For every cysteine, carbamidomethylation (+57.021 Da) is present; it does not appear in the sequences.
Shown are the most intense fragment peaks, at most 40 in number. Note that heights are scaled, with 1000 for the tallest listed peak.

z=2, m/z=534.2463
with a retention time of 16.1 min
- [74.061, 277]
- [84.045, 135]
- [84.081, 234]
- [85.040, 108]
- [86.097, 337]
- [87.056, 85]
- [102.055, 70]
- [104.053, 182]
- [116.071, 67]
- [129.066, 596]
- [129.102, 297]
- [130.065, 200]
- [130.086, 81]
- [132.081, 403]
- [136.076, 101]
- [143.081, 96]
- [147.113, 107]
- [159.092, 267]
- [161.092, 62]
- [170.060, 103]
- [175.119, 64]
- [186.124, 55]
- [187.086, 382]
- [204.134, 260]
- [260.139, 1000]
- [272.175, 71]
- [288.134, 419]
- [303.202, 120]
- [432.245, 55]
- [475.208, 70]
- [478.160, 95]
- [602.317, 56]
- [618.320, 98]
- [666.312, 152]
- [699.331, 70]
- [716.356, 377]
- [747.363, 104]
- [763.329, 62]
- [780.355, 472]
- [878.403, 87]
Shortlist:
1. TWNSM(+15.99)EVGK	0.99
Modified residues: oxidation on M5
Formula: C45H70N12O16S
Explained intensity: 63%
Cleavages seen: 6 of 8
Source protein: 4-hydroxy-3-methylbut-2-enyl diphosphate reductase (ispH, A3DDC0)
Protein's organism: Acetivibrio thermocellus
Observed mass: 1066.478 Da
Explained peaks: {"a2": 260.139, "y7": 780.355, "b2": 288.134, "y7-CH4SO": 716.356, "y1-H2O": 129.102, "a1": 74.061, "imm(W)": 159.092, "y2": 204.134, "imm(K-NH3)": 84.081, "imm(M)": 104.053, "y6": 666.312, "imm(E-H2O)": 84.045, "y3": 303.202, "y1": 147.113, "int. NSM(+15.99)E": 478.160, "imm(N)": 87.056, "y1-NH3": 130.086, "imm(E)": 102.055, "y8-NH3++": 475.208, "y7-NH3": 763.329, "y6-CH4SO": 602.317, "y2-H2O": 186.124, "y4": 432.245}

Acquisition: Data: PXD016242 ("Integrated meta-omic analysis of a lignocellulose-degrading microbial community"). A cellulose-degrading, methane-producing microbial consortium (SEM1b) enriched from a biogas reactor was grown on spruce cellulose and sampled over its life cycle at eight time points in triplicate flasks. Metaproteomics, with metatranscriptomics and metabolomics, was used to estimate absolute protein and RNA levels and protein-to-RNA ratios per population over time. Proteins were digested with trypsin. Measured on Q Exactive (HCD).